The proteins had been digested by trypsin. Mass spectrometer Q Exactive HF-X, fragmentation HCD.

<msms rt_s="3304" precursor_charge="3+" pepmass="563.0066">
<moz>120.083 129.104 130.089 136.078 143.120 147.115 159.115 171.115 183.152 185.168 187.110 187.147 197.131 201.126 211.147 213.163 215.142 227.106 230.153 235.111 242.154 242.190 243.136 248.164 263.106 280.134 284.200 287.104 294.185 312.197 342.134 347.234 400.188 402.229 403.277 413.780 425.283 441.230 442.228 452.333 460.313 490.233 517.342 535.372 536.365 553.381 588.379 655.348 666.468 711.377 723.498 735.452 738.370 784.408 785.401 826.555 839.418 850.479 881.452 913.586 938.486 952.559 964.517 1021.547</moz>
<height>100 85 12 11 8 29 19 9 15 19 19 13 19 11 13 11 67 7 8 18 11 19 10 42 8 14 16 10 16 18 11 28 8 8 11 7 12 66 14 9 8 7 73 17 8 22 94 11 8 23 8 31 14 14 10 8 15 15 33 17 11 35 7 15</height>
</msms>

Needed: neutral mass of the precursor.
It comes to 1685.998 Da, via (m/z − 1.00728) × 3.

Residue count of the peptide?
Peptide length = 16 residues.

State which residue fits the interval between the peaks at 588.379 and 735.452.
The gap amounts to 147.073; the matching residue is phenylalanine (F) at residue mass 147.068.

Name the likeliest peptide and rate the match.
KLPLTLGNDFAGIVTK
Reliability: confident, 99%

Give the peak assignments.
| m/z | ion |
|---|---|
| 147.12 | y_1 +K |
| 248.16 | y_2 +T |
| 347.23 | y_3 +V |
| 517.34 | y_5 +GI |
| 588.38 | y_6 +A |
| 735.45 | y_7 +F |
| 850.48 | y_8 +D |
| 964.52 | y_9 +N |
| 1021.55 | y_10 +G |
| 242.19 | b_2 +KL |
| 452.33 | b_4 +PL |
| 553.38 | b_5 +T |
| 666.47 | b_6 +L |
| 952.56 | b_9 +GND |
| 129.10 | y_1-H2O |
| 130.09 | y_1-NH3 |
| 230.15 | y_2-H2O |
| 535.37 | b_5-H2O |
| 143.12 | internal LG-CO |
| 171.12 | internal LG |
| 183.15 | internal LP-CO |
| 185.17 | internal IV-CO |
| 187.15 | internal LT-CO |
| 197.13 | internal LT-H2O |
| 201.13 | internal VT |
| 211.15 | internal LP |
| 213.16 | internal IV |
| 215.14 | internal LT |
| 235.11 | internal DF-CO |
| 242.15 | internal AGI |
| 263.11 | internal DF |
| 287.10 | internal GND |
| 294.19 | internal PLT-H2O |
| 312.20 | internal PLT |
| 400.19 | internal LGND |
| 425.28 | internal LPLT |
| 120.08 | immonium F |